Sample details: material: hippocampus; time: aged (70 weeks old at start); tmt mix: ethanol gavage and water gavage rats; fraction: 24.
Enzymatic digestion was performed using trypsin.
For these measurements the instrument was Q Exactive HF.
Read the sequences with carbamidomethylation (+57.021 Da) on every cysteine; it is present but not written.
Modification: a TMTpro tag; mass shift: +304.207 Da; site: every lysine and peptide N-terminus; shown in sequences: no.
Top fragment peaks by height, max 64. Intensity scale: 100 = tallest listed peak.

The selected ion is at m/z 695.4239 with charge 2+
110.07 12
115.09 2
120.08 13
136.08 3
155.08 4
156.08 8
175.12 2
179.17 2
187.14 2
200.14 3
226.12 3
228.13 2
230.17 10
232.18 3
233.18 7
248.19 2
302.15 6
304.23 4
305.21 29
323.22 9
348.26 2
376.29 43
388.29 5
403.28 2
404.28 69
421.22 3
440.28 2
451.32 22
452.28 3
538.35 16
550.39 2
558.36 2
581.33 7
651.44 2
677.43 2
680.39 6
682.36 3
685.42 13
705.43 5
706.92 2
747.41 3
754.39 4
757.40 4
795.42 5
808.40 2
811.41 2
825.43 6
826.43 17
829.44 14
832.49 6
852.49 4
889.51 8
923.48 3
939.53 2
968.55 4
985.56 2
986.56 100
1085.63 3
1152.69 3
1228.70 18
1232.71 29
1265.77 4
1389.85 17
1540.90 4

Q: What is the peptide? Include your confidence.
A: {"VPGFFSK": "firm, 99%"}

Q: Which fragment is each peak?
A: 120.08 imm. F, 155.08 PG internal, 302.15 PGF internal, 305.21 tag ion, 376.29 a1, 404.28 b1, 451.32 y1, 538.35 y2, 558.36 b3, 677.43 a4, 685.42 y3, 705.43 b4, 832.49 y4, 852.49 b5, 889.51 y5, 939.53 b6, 968.55 y6-H2O, 986.56 y6

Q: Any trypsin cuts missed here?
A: No site was missed.

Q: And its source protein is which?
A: RAS protein activator like 2 (Rasal2, A0A8I6ABU3), residues 186 to 192; number of other genes with the same peptide: 1.